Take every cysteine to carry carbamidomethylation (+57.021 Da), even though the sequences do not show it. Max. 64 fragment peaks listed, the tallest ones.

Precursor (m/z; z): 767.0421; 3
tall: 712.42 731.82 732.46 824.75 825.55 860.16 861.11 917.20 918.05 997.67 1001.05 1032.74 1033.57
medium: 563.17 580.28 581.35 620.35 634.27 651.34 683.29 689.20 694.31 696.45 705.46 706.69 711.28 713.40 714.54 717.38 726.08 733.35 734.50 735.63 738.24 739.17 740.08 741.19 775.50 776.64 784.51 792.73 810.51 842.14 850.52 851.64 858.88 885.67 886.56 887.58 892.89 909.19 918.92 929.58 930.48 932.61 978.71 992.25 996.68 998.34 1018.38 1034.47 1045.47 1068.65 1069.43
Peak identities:
mz,ion
712.42,y6
930.48,y8 +FA
1045.47,y9 +D
775.50,y14^2
824.75,y15^2 +V
997.67,y18^2 +CNA
1068.65,y20^2 +AA
580.28,b5
651.34,b6 +A
713.40,y6 M+1
Proposed peptides:
* YAACNAVGQM[Oxidation]ATDFAPGFQK[Label:2H(4)]K[Label:2H(4)] (99%)
Mods: oxidation on M10, a SILAC label on K20 and a SILAC label on K21
Monoisotopic mass: 2298.1013 Da
Matched intensity: 22%
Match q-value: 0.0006
Protein: Importin-5 (IPO5, O00410)
Precursor neutral mass: 2298.104 Da

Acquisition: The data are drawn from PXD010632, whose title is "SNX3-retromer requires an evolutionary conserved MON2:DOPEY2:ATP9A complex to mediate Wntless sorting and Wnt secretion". Source organism: Homo sapiens. SILAC-labelled (light/medium/heavy) RPE-1 cells lysed in NP40 buffer; GFP nanotrap immunoisolation; pooled beads eluted in LDS buffer; SDS-PAGE separation; LC-MS/MS on LTQ Orbitrap Velos. Sample conditions: strain: RPE-1; material: cell lysate; extract: GFP nanotrap immunoprecipitation; silac channels: GFP (light), GFP-SNX3 (medium), GFP-SNX12 (heavy). Enzyme: trypsin. Note that the data were acquired on LTQ Orbitrap Velos with CID fragmentation. The fragment scans are low resolution (about ±0.5 m/z).